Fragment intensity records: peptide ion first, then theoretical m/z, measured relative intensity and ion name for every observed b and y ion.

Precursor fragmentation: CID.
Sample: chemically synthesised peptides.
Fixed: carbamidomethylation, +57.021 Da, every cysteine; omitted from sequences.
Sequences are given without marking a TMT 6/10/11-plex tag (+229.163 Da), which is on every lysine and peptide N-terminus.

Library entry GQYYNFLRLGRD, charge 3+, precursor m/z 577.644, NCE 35
- 230.629	20 = y4++
- 287.192	10 = b1+
- 347.167	20 = y3+
- 415.250	100 = b2+
- 438.756	10 = y7++
- 460.251	60 = y4+
- 636.340	60 = b8++
- 692.882	20 = b9++
- 721.393	50 = b10++
- 722.870	30 = y11++
- 729.437	60 = y6+
- 741.377	50 = b4+
- 855.420	70 = b5+
- 1002.488	20 = b6+

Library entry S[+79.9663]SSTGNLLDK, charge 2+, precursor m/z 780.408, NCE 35
- 376.276	100 = y1+
- 397.169	13 = b1+
- 416.260	1 = y5++
- 484.201	2 = b2+
- 491.303	20 = y2+
- 538.811	2 = y8++
- 571.233	4 = b3+
- 604.387	16 = y3+
- 672.280	1 = b4+
- 717.471	26 = y4+
- 729.302	1 = b5+
- 831.514	12 = y5+
- 843.345	6 = b6+
- 888.535	26 = y6+
- 956.429	9 = b7+
- 989.583	17 = y7+
- 1069.513	12 = b8+
- 1076.615	11 = y8+
- 1163.647	31 = y9+
- 1184.540	54 = b9+

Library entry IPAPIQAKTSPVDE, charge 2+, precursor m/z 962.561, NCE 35
- 343.254	43 = b1+
- 440.307	2 = b2+
- 459.209	10 = y4+
- 511.344	12 = b3+
- 546.241	3 = y5+
- 602.325	2 = y9++
- 639.421	10 = b8++
- 647.288	2 = y6+
- 689.945	10 = b9++
- 707.393	19 = y11++
- 721.481	4 = b5+
- 733.461	24 = b10++
- 742.912	3 = y12++
- 781.987	1 = b11++
- 791.438	43 = y13++
- 831.521	22 = b12++
- 849.540	5 = b6+
- 889.035	97 = b13++
- 920.577	4 = b7+
- 1004.546	9 = y7+
- 1075.583	11 = y8+
- 1203.642	7 = y9+
- 1277.835	2 = b8+
- 1316.726	2 = y10+
- 1378.882	2 = b9+
- 1413.779	22 = y11+
- 1465.914	3 = b10+
- 1484.816	3 = y12+
- 1581.869	100 = y13+

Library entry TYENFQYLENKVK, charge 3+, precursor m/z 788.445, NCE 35
- 331.218	20 = b1+
- 376.276	100 = y1+
- 416.805	17 = y3++
- 473.826	73 = y4++
- 475.344	40 = y2+
- 494.281	23 = b2+
- 538.347	17 = y5++
- 594.889	20 = y6++
- 623.324	37 = b3+
- 676.421	60 = y7++
- 737.367	63 = b4+
- 740.450	23 = y8++
- 813.985	17 = y9++
- 832.602	13 = y3+
- 871.006	23 = y10++
- 884.435	27 = b5+
- 935.527	33 = y11++
- 944.996	87 = b11++
- 946.645	20 = y4+
- 994.530	67 = b12++
- 1012.494	40 = b6+
- 1017.059	73 = y12++
- 1075.688	33 = y5+
- 1175.557	23 = b7+
- 1188.772	20 = y6+
- 1288.641	20 = b8+
- 1351.835	10 = y7+
- 1417.684	40 = b9+
- 1479.894	3 = y8+
- 1531.727	7 = b10+

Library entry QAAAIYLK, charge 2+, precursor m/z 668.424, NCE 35
- 358.229	49 = b1+
- 376.276	59 = y1+
- 429.266	47 = b2+
- 489.360	51 = y2+
- 489.813	14 = y7++
- 500.303	65 = b3+
- 571.340	78 = b4+
- 652.423	100 = y3+
- 684.424	63 = b5+
- 765.507	60 = y4+
- 836.544	66 = y5+
- 847.488	62 = b6+
- 907.581	53 = y6+
- 960.572	36 = b7+
- 978.619	83 = y7+

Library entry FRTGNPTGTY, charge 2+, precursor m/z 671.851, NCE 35
- 283.129	6 = y2+
- 340.150	3 = y3+
- 377.239	5 = b1+
- 403.230	24 = b5++
- 451.756	15 = b6++
- 502.280	31 = b7++
- 530.790	45 = b8++
- 533.340	8 = b2+
- 538.251	29 = y5+
- 581.314	100 = b9++
- 634.387	4 = b3+
- 652.294	3 = y6+
- 691.409	8 = b4+
- 709.315	3 = y7+
- 805.452	49 = b5+
- 810.363	3 = y8+
- 966.464	8 = y9+
- 1003.552	8 = b7+
- 1060.574	13 = b8+
- 1161.621	3 = b9+

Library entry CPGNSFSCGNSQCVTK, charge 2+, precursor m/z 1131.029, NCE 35
- 376.276	21 = y1+
- 390.201	37 = b1+
- 477.323	22 = y2+
- 487.254	4 = b2+
- 544.275	4 = b3+
- 561.792	4 = y8++
- 576.392	10 = y3+
- 658.318	15 = b4+
- 685.324	1 = y10++
- 736.422	27 = y4+
- 745.350	13 = b5+
- 758.858	4 = y11++
- 802.374	10 = y12++
- 859.395	3 = y13++
- 864.481	23 = y5+
- 887.906	12 = y14++
- 892.418	29 = b6+
- 936.432	100 = y15++
- 951.513	32 = y6+
- 979.451	13 = b7+
- 1065.556	12 = y7+
- 1139.481	3 = b8+
- 1196.503	5 = b9+
- 1282.608	24 = y9+
- 1310.546	14 = b10+
- 1369.640	49 = y10+
- 1397.578	10 = b11+
- 1516.709	16 = y11+
- 1525.636	11 = b12+
- 1603.741	22 = y12+
- 1685.667	6 = b13+
- 1717.784	4 = y13+
- 1774.805	4 = y14+
- 1784.735	16 = b14+
- 1871.858	55 = y15+
- 1885.783	10 = b15+

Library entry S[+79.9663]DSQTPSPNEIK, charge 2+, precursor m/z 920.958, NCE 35
- 376.276	32 = y1+
- 397.169	5 = b1+
- 489.360	17 = y2+
- 512.195	22 = b2+
- 599.228	3 = b3+
- 618.402	6 = y3+
- 722.878	1 = y11++
- 727.286	8 = b4+
- 732.445	15 = y4+
- 828.334	17 = b5+
- 829.498	42 = y5+
- 1012.419	7 = b7+
- 1013.583	100 = y7+
- 1109.471	2 = b8+
- 1114.631	31 = y8+
- 1223.514	4 = b9+
- 1242.689	4 = y9+
- 1329.721	35 = y10+
- 1352.557	6 = b10+
- 1444.748	7 = y11+
- 1465.641	14 = b11+

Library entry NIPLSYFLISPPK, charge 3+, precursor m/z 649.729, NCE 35
- 285.694	24 = y3++
- 329.210	5 = y4++
- 376.276	11 = y1+
- 442.294	3 = y6++
- 457.297	8 = b2+
- 473.328	12 = y2+
- 515.829	2 = y7++
- 554.350	2 = b3+
- 570.381	100 = y3+
- 640.876	5 = y9++
- 657.413	41 = y4+
- 667.434	3 = b4+
- 697.418	2 = y10++
- 754.466	2 = b5+
- 770.497	8 = y5+
- 917.529	5 = b6+
- 1064.598	8 = b7+
- 1177.682	6 = b8+
- 1290.766	2 = b9+
- 1377.798	8 = b10+

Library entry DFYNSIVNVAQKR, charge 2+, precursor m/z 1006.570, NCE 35
- 345.197	7 = b1+
- 472.796	2 = y6++
- 492.266	8 = b2+
- 532.377	4 = y2+
- 578.872	1 = y8++
- 622.388	2 = y9++
- 655.329	6 = b3+
- 660.435	5 = y3+
- 679.409	3 = y10++
- 731.473	16 = y4+
- 760.941	4 = y11++
- 769.372	11 = b4+
- 830.541	7 = y5+
- 834.475	100 = y12++
- 856.404	12 = b5+
- 919.514	13 = b12++
- 944.584	19 = y6+
- 969.488	16 = b6+
- 1043.652	18 = y7+
- 1068.556	12 = b7+
- 1156.736	10 = y8+
- 1182.599	8 = b8+
- 1243.768	8 = y9+
- 1281.668	8 = b9+
- 1352.705	3 = b10+
- 1357.811	9 = y10+
- 1480.763	3 = b11+
- 1520.875	6 = y11+
- 1667.943	8 = y12+
- 1838.021	9 = b12+

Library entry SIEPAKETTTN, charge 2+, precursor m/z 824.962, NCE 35
- 317.202	20 = b1+
- 430.286	24 = b2+
- 497.274	1 = y7++
- 542.842	26 = b6++
- 545.801	3 = y8++
- 559.329	100 = b3+
- 607.363	68 = b7++
- 656.382	8 = b4+
- 657.887	42 = b8++
- 666.864	3 = y10++
- 708.411	66 = b9++
- 727.419	12 = b5+
- 758.935	91 = b10++
- 922.504	8 = y6+
- 993.541	4 = y7+
- 1084.677	5 = b6+
- 1090.594	78 = y8+
- 1213.719	3 = b7+
- 1219.637	16 = y9+
- 1314.767	3 = b8+
- 1332.721	12 = y10+